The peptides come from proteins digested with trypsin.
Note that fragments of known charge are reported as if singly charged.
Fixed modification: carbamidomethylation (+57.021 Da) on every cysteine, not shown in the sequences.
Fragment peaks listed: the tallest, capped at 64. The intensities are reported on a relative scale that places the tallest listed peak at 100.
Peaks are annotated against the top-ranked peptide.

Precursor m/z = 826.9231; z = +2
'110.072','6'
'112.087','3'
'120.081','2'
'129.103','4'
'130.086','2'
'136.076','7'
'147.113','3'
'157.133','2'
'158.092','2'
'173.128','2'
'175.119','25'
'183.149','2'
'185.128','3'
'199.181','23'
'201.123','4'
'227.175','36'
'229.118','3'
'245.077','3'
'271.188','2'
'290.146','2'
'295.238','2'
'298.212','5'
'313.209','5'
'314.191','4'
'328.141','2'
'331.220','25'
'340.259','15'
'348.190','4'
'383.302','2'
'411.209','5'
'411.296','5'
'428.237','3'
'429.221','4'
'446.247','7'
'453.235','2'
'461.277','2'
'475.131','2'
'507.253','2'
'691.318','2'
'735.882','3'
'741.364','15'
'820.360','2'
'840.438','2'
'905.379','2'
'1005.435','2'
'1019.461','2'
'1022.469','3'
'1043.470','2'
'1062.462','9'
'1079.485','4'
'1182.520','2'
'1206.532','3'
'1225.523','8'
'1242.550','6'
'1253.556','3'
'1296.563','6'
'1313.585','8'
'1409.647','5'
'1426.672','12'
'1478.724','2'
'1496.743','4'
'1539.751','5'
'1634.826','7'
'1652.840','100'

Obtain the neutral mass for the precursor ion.
Using (m/z − 1.00728) × 2, the mass is 1651.832 Da.

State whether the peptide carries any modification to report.
Negative.

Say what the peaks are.
1652.840  precursor
227.175  b2
331.220  y2
175.119  y1
199.181  a2
340.259  b3
1426.672  y12
1062.462  y9-NH3
1225.523  y10-NH3
1313.585  y11
136.076  imm(Y)
446.247  y3
1242.550  y10
1296.563  y11-NH3
298.212  int LLA
313.209  y2-H2O
411.296  b4
1409.647  y12-NH3
1539.751  y13
1079.485  y9
348.190  int LAY
314.191  y2-NH3
429.221  y3-NH3
428.237  y3-H2O
185.128  int LA
112.087  imm(R-NH3)
1022.469  y8
1005.435  y8-NH3
691.318  y5-NH3
383.302  a4
461.277  int LLAY
120.081  imm(F)
1478.724  b13
157.133  int LA-CO
158.092  y1-NH3
820.360  y6-NH3

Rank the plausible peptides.
LLLAYGGQEFDDRR
Match probability: 99%

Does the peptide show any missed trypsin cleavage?
1, C-terminal to R13.

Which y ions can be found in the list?
y1, y2, y3, y8, y9, y10, y11, y12 and y13.